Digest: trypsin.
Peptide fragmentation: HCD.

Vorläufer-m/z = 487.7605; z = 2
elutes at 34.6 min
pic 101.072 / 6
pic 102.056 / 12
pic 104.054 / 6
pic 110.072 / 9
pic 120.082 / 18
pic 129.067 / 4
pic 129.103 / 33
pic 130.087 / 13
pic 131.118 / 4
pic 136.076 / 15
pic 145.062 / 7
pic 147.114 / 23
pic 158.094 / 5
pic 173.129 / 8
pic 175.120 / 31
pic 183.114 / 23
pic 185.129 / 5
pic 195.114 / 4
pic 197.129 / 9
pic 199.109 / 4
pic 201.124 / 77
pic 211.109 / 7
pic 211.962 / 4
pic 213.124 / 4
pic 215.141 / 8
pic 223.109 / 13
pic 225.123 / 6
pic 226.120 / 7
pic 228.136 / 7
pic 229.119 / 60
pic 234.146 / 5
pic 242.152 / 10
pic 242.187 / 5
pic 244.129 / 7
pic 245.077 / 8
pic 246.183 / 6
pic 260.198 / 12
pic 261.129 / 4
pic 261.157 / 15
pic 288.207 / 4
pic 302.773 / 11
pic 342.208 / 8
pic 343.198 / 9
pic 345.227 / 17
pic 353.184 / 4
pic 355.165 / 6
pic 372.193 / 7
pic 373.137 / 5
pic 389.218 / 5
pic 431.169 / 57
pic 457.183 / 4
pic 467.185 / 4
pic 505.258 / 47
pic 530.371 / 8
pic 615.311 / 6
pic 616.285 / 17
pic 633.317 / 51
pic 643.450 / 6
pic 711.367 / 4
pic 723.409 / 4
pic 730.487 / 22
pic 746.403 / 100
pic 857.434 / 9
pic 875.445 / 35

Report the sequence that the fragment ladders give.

Precursor (2+) at m/z 487.7605: neutral mass 973.506 Da.

y series, C-terminal end first, starting from the mass of water plus a proton (19.018):
y1 175.120: +156.102 = R
y2 288.207: +113.087 = L/I
y3 345.227: +57.020 = G
y4 505.258: +160.031 = C(+57.02)
y5 633.317: +128.059 = Q
y6 746.403: +113.086 = L/I
y7 875.445: +129.042 = E
Subtract the last y ion from the whole peptide (MH+): 99.07 = V

b ladder, starting at 1.007 for a proton, read from the N-terminus:
b2 229.119: +228.112 = a gap that could be D + L/I, or E + V, or M + P
b3 342.208: +113.089 = L/I

The match is the peptide VELQC[+57.0215]GLR. Its calculated mass is 973.502 Da. Telling L from I takes more than these masses.

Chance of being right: 0.99
Fragment annotation: imm(Q) (101.07), imm(E) (102.06), y1-NH3 (158.09), y1 (175.12), a2 (201.12), b2-H2O (211.11), b2 (229.12), internal-LQ (242.15), y2 (288.21), b3 (342.21), y3 (345.23), y4 (505.26), y5-NH3 (616.29), y5 (633.32), y6 (746.40), y7-H2O (857.43), y7 (875.45)